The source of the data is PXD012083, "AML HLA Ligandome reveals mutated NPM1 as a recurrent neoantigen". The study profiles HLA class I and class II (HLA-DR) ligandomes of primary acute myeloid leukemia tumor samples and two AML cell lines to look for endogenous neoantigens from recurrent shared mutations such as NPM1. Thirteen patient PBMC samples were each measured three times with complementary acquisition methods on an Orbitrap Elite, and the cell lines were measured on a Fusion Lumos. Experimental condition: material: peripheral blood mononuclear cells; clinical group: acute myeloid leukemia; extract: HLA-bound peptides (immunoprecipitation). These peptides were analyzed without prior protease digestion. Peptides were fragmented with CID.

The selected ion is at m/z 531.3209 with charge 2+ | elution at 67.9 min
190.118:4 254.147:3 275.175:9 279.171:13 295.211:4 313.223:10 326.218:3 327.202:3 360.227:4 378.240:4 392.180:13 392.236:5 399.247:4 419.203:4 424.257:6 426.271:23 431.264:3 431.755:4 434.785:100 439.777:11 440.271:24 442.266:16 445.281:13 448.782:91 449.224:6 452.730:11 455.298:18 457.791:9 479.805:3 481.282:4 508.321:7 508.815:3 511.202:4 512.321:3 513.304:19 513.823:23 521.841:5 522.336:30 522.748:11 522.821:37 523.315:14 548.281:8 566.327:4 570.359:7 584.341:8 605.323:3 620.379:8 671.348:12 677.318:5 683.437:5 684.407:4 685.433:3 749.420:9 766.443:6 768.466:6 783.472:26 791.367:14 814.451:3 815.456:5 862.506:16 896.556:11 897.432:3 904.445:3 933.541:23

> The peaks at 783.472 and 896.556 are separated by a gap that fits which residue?
The interval measures 113.084 and matches leucine or isoleucine (L/I), residue mass 113.084.

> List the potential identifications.
KAIEKNVLF, probability 99%

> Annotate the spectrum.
[(279.171, "y2"), (295.211, "b3-H2O"), (313.223, "b3"), (327.202, "internal NVL"), (360.227, "y3-H2O"), (378.240, "y3"), (392.236, "b7^2+"), (424.257, "b4-H2O"), (431.755, "y7^2+"), (439.777, "b8-H2O^2+"), (440.271, "b8-NH3^2+"), (442.266, "b4"), (448.782, "b8^2+"), (455.298, "internal KNVL"), (570.359, "b5"), (620.379, "y5"), (684.407, "b6"), (749.420, "y6"), (766.443, "b7-NH3"), (783.472, "b7"), (862.506, "y7"), (896.556, "b8"), (933.541, "y8")]